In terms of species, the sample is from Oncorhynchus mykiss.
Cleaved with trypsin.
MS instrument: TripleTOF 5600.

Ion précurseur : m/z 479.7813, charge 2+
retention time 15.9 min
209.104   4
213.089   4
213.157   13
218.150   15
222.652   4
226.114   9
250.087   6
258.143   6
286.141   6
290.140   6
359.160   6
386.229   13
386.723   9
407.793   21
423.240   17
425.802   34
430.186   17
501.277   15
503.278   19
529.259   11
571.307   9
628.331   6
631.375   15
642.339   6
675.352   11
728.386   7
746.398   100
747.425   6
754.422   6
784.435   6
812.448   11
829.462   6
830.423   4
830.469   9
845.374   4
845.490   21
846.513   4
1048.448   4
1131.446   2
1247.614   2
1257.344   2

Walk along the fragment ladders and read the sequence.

A neutral mass of 957.548 Da follows from the precursor at m/z 479.7813 with charge 2+.

Take water plus a proton (19.018) as the start and read the y series from the C-terminus:
y2 218.150: +199.132 = a gap consistent with A + K
y(n) 503.278: +285.128 = a gap consistent with E + R, or V + W
y(n) 631.375: +128.097 = K
y(n) 746.398: +115.023 = D
Last y -> MH+ (whole peptide): 212.16 = a gap consistent with L/I + V

b ions: N-terminus first, starting mass one proton (1.007):
b2 213.157: +212.150 = a gap consistent with L/I + V
b(n) 571.307: +358.150 = a stretch that the mass alone does not identify
b(n) 642.339: +71.032 = A
b(n) 812.448: +170.109 = a gap consistent with A + V, or G + L/I
What remains between the final b ion and the whole peptide (MH+, less water)? 128.10 = K

Between the cleavages of b 571.307 and y 503.278, by the precursor mass: 115.02 = D
Between the cleavages of b 642.339 and y 218.150, by the precursor mass: 99.07 = V
Between the cleavages of b 812.448 and y 218.150, by the precursor mass: 71.04 = A

These steps get as far as <gap 212.150>DKDAVAK, leaving the gaps open.

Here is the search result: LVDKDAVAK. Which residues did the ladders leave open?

LV weighs 212.152, for the gap of 212.150.
Its calculated mass is 957.549 Da, and the precursor gives 957.548.

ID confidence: 99%
Peaks accounted for: 213.157 b2; 218.150 y2; 286.141 internal-DAV; 423.240 y8++; 503.278 y5; 571.307 b5; 631.375 y6; 642.339 b6; 728.386 y7-H2O; 746.398 y7; 812.448 b8